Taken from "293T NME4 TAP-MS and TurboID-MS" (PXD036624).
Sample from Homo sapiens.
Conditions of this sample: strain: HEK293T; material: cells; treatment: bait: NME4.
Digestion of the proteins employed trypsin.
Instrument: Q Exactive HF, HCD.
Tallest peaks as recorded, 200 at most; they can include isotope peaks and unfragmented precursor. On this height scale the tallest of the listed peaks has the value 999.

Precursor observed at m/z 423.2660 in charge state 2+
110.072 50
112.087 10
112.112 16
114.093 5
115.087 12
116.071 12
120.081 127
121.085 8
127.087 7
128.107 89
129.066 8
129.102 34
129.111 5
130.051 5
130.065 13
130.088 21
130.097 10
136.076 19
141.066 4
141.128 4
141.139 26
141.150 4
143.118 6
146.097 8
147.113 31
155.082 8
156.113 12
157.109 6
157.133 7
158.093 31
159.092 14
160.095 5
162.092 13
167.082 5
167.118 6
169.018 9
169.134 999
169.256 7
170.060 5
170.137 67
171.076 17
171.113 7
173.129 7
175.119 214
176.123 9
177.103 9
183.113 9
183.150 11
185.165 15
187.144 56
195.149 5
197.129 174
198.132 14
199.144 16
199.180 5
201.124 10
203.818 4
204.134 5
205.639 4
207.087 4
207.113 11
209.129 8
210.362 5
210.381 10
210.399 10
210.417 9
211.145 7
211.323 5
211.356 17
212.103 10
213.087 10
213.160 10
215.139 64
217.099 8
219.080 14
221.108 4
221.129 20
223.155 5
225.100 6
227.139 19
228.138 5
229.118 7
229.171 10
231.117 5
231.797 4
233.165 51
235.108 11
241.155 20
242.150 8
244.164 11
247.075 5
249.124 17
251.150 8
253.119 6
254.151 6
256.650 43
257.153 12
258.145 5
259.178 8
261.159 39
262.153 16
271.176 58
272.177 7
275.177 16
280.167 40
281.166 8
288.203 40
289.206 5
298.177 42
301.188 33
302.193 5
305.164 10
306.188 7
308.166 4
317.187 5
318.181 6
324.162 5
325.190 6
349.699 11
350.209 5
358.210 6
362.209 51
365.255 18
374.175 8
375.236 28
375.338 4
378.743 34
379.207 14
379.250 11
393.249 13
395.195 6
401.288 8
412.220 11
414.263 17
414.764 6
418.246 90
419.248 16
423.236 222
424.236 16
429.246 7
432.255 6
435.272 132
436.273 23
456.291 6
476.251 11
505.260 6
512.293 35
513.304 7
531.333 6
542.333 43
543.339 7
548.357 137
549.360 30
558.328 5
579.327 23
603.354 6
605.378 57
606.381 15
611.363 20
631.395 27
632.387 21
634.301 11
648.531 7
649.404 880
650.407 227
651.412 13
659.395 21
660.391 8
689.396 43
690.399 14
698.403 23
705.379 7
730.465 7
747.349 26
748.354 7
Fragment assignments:
y1 +R: 175.119
y2 +I: 288.203
y3 +F: 435.272
y4 +I: 548.357
y5 +T: 649.404
b2 +[+26.0157]-AV: 197.129
b3 +T: 298.177
b5 +IF: 558.328
y1-H2O: 157.109
y1-NH3: 158.093
y2-NH3: 271.176
y3-NH3: 418.246
y4-NH3: 531.333
y5-H2O: 631.395
y6-H2O: 730.465
b3-H2O: 280.167
b4-H2O: 393.249
a2: 169.134
p-H2O++: 414.263
int. VT-CO: 173.129
int. VT-H2O: 183.113
int. TI-CO: 187.144
int. VT: 201.124
int. TI: 215.139
int. IF-CO: 233.165
int. IF: 261.159
int. TIF: 362.209
imm R-NH3: 112.087
imm F: 120.081
imm F isotope: 121.085
a2 isotope: 170.137
y1 isotope: 176.123
b2 isotope: 198.132
y2-NH3 isotope: 272.177
y2 isotope: 289.206
p-H2O++ isotope: 414.764
y3-NH3 isotope: 419.248
y3 isotope: 436.273
y4 isotope: 549.360
y5 isotope: 650.407
y5 2nd isotope: 651.412
Possible sequences:
#1 [+26.0157]-AVTIFIR: 0.80
Precursor neutral mass: 844.517 Da